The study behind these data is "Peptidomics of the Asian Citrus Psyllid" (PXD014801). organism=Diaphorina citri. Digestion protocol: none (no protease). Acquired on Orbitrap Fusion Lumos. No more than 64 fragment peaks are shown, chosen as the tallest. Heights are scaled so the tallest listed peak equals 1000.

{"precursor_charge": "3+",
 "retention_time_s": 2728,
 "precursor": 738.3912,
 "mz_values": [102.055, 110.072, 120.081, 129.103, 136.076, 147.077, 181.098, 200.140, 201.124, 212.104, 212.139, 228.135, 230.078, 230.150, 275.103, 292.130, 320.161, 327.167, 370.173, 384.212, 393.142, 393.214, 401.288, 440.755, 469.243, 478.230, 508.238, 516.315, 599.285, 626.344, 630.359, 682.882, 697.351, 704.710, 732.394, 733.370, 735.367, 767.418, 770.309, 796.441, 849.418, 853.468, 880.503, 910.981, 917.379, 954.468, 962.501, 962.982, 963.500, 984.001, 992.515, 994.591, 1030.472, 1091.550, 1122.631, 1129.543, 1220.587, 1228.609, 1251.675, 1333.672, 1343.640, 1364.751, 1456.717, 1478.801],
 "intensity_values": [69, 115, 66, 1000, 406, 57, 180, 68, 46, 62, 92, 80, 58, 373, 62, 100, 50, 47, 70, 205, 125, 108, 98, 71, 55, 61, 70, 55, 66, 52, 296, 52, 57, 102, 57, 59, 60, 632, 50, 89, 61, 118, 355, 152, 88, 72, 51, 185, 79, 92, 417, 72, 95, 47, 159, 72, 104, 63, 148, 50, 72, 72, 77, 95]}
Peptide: TKYDNINLEEIIHNDRLL
ID confidence: 0.99
Alternative assignments: none found
Elemental formula: C97H157N27O32
Precursor mass error: +1.3 ppm
Explained intensity: 64%
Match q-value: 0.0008
Source protein: Chemosensory protein 4 (CSP4, A0A7T3R153)
Residues: 50-67
Observed mass: 2212.152 Da
Residues the ladder does not order: R16-L18
Peaks accounted for:
767.42 → y6
992.52 → y16(2+)
136.08 → imm Y
230.15 → b2
880.50 → y7
630.36 → y5
384.21 → y6(2+)
1122.63 → y9
910.98 → y15(2+)
1251.68 → y10
393.14 → internal-YDN
853.47 → y14(2+)
110.07 → imm H
393.21 → b3
1220.59 → b10
704.71 → y17(3+)
401.29 → y3
1478.80 → y12
212.14 → b2-H2O
984.00 → y16-NH3(2+)
796.44 → y13(2+)
228.14 → internal-NI
1364.75 → y11
440.76 → y7(2+)
508.24 → b4
102.06 → imm E
200.14 → internal-NI-CO
849.42 → b7
735.37 → b6
230.08 → internal-DN
732.39 → p-H2O(3+)
516.32 → y4
626.34 → y10(2+)
682.88 → y11(2+)
962.50 → b8
1333.67 → b11
1091.55 → b9